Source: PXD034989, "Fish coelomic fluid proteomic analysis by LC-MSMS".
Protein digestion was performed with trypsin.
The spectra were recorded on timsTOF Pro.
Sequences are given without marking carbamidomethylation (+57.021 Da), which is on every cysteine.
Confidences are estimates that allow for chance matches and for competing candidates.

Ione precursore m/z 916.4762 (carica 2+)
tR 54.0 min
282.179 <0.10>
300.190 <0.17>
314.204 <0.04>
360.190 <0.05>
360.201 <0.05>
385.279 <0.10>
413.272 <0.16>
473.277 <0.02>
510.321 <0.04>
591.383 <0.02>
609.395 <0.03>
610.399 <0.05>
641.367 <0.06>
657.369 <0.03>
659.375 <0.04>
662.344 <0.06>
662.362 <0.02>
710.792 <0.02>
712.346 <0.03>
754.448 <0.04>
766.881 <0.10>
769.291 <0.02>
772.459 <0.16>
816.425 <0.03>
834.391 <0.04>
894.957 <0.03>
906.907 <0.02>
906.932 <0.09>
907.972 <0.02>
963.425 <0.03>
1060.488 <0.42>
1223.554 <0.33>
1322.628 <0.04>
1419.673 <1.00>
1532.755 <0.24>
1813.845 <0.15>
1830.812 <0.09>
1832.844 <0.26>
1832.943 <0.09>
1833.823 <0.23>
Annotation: 282.18 b3-H2O+; 300.19 b3+; 314.20 internal TVL; 360.19 internal PVY; 385.28 a4+; 413.27 b4+; 473.28 internal LPVY; 510.32 b5+; 591.38 b6-H2O+; 609.40 b6+; 662.34 y6+; 754.45 b7-H2O+; 766.88 y14++; 772.46 b7+; 834.39 y8+; 963.43 y9+; 1060.49 y10+; 1223.55 y11+; 1322.63 y12+; 1419.67 y13+; 1532.76 y14+
Top candidate: VTVLPVYPEGDGQTQTK
Chance of being right: 99%
Lower-ranked matches: -
Precursor error: +0.8 ppm
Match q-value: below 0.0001
Precursor neutral mass: 1830.938 Da